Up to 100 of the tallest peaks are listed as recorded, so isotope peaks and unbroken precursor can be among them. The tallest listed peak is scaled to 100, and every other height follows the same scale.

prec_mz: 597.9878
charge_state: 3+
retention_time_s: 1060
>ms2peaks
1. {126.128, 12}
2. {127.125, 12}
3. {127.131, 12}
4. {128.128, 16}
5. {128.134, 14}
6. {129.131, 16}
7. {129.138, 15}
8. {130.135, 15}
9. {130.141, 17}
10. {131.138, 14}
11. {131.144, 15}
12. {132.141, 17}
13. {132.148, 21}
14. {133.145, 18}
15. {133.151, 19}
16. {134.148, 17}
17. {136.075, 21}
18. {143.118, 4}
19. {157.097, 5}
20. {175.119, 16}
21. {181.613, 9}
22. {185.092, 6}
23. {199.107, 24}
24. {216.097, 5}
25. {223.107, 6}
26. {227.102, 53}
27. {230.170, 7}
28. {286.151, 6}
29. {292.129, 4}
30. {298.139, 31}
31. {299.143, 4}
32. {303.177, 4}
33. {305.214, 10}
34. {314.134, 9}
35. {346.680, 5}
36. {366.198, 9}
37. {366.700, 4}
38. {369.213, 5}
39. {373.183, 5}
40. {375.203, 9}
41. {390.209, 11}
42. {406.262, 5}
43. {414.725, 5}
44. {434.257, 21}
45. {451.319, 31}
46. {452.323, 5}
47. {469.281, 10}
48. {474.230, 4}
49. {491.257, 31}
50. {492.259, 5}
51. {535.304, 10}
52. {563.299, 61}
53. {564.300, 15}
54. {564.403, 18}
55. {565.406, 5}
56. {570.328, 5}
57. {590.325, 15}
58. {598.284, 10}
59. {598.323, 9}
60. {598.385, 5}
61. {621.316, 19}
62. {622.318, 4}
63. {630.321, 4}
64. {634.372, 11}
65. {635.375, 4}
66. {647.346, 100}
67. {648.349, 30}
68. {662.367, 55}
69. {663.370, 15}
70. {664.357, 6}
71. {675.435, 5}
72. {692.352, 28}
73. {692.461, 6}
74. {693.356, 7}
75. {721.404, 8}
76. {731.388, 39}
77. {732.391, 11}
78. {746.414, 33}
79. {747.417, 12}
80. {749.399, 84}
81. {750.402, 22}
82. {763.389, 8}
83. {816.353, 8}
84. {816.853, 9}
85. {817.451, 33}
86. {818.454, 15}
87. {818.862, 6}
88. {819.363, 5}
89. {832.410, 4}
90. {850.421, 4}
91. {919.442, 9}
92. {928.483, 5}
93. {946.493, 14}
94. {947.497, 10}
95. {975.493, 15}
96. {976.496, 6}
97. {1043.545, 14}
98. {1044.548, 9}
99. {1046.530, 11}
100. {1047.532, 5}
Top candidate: [TMTpro]-EEVSPEAVGVTSQR
Estimated confidence: 0.99
Alternatives: -
Modifications: a TMTpro tag on the N-terminus
Molecular formula: C69[13C]7H127N19[15N]2O28
Calculated mass: 1790.9335 Da
Error: +4.5 ppm
Intensity explained: 79%
Backbone bonds with an ion: 13 of 13
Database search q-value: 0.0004
Source protein: Transcription intermediary factor 1-alpha (TRIM24, O15164)
Residues: 206-219
Taxon: Homo sapiens
Neutral mass: 1790.942 Da
Residues whose order the peaks leave open: none
Fragment ions: reporter (126.128) | reporter (127.125) | reporter (127.131) | reporter (128.128) | reporter (128.134) | reporter (129.131) | reporter (129.138) | reporter (130.135) | reporter (130.141) | reporter (131.138) | reporter (131.144) | reporter (132.141) | reporter (132.148) | reporter (133.145) | reporter (133.151) | reporter (134.148) | internal VG (157.097) | y1 (175.119) | internal SP (185.092) | internal PE-CO (199.107) | internal SQ (216.097) | internal PE (227.102) | y2-NH3 (286.151) | internal PEA (298.139) | internal PEA M+1 (299.143) | y2 (303.177) | intact tag (305.214) | internal SPE (314.134) | y3-NH3 (373.183) | y3 (390.209) | a1 (406.262) | b1 (434.257) | y4-NH3 (474.230) | y4 (491.257) | y4 M+1 (492.259) | a2 (535.304) | b2 (563.299) | b2 M+1 (564.300) | y5 (590.325) | y6-NH3 (630.321) | a3 (634.372) | a3 M+1 (635.375) | y6 (647.346) | y6 M+1 (648.349) | b3 (662.367) | b3 M+1 (663.370) | a4 (721.404) | b4-H2O (731.388) | b4-H2O M+1 (732.391) | y7 (746.414) | y7 M+1 (747.417) | b4 (749.399) | b4 M+1 (750.402) | y8 (817.451) | y8 M+1 (818.454) | y9-H2O (928.483) | y9 (946.493) | a6 (947.497) | b6 (975.493) | b6 M+1 (976.496) | y10 (1043.545) | y10 M+1 (1044.548) | b7 (1046.530) | b7 M+1 (1047.532)

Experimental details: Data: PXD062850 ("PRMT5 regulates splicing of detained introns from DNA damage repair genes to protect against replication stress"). Derived from Homo sapiens. Sample details: material: Merkel cell carcinoma cells. The proteins had been digested by trypsin. Spectra from Orbitrap Eclipse, fragmentation method HCD.